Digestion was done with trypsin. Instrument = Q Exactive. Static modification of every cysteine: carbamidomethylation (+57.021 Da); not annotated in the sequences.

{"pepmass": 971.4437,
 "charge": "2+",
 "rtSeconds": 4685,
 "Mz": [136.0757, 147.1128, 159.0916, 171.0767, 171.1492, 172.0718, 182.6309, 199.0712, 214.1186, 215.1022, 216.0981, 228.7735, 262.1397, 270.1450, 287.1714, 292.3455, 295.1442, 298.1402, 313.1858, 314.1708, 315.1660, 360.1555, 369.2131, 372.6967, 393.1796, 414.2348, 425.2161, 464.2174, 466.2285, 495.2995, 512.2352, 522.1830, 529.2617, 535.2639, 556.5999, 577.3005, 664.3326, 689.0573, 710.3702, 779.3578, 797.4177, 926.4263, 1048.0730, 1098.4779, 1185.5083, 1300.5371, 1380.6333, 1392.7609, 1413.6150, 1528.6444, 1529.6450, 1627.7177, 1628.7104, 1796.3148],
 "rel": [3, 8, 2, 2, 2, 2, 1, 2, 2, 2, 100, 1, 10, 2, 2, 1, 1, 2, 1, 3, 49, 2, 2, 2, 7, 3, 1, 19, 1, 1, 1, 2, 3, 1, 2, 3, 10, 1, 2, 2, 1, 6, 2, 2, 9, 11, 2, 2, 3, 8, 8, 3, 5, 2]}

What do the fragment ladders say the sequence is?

The precursor's neutral mass is 1940.873 Da, given m/z 971.4437 and charge 2+.

y ladder, read from the C-terminal end, beginning with water plus a proton (19.018):
y1 147.1128: +128.0950 = K
y2 262.1397: +115.0269 = D
y3 393.1796: +131.0399 = M
y4 464.2174: +71.0378 = A
y5 577.3005: +113.0831 = L/I
y6 664.3326: +87.0321 = S
y7 779.3578: +115.0252 = D
y8 926.4263: +147.0685 = F
y10 1098.4779: +172.0516 = possibly D + G (order not shown)
y11 1185.5083: +87.0304 = S
y12 1300.5371: +115.0288 = D
y13 1413.6150: +113.0779 = L/I
y14 1528.6444: +115.0294 = D
y15 1627.7177: +99.0733 = V
From the last y ion to the intact peptide (MH+): 314.16 = possibly K + W (order not shown)

b fragments, read from the N-terminus, starting with one proton (1.007):
b2 216.0981: +215.0908 = possibly N + T, or Q + S (order not shown)
b3 315.1660: +99.0679 = V
b4 414.2348: +99.0688 = V
b5 529.2617: +115.0269 = D

Partial sequence: (215.0908 Da)VVDLDS(172.0516 Da)FDSLAMDK. Mass does not tell L from I, so L stands for either.

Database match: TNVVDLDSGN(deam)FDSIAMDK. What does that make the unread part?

Gap 215.0908 -> TN (215.091)
Gap 172.0516 -> GN(deam) (172.048)
Calculated mass 1940.867 Da; observed 1940.873 Da.

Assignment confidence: very strong
Peak annotations:
147.1128	y1
199.0712	b2-NH3
214.1186	internal NV
215.1022	internal VD
216.0981	b2
262.1397	y2
287.1714	a3
298.1402	b3-NH3
313.1858	internal NVV
314.1708	internal VVD
315.1660	b3
393.1796	y3
414.2348	b4
464.2174	y4
512.2352	b5-NH3
529.2617	b5
577.3005	y5
664.3326	y6
779.3578	y7
926.4263	y8
1098.4779	y10
1185.5083	y11
1300.5371	y12
1413.6150	y13
1528.6444	y14
1529.6450	y14 M+1
1627.7177	y15
1628.7104	y15 M+1